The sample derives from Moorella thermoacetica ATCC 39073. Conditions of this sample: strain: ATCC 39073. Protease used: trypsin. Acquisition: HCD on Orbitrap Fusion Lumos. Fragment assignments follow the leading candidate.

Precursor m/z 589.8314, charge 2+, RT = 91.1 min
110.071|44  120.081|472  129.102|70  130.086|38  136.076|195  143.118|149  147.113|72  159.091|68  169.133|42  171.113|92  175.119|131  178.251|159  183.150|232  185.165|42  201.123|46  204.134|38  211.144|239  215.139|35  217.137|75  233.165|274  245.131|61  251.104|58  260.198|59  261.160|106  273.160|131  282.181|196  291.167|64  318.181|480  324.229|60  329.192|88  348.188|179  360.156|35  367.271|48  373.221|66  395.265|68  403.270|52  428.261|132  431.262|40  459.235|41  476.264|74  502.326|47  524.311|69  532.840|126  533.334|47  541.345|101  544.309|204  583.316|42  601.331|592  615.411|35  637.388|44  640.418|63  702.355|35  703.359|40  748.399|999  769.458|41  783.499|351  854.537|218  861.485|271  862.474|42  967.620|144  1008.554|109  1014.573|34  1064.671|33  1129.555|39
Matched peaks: imm. F (120.081), y1-H2O (129.102), y1-NH3 (130.086), a2 (143.118), y1 (147.113), b2 (171.113), y2 (204.134), int LF-CO (233.165), int LF (261.160), y3 (291.167), b3 (318.181), y4 (348.188), a4 (403.270), b4 (431.262), y6 (544.309), y7-H2O (583.316), y7 (601.331), y8 (748.399), y9 (861.485), y10 (1008.554)
Top hit: GLFIFGPVGSGK, 99%
PTMs: none
Molecular formula: C57H87N13O14
Monoisotopic mass: 1177.6495 Da
Intensity explained: 52%
Cleavages seen: 9 of 11
Another precursor seems to contribute: LPLAPAILELK (2+, m/z 589.38): b2 (211.144), y2 (260.198), b3 (324.229), b4 (395.265), y4 (502.326), y5 (615.411), y7 (783.499), y8 (854.537), y9 (967.620), y10 (1064.671)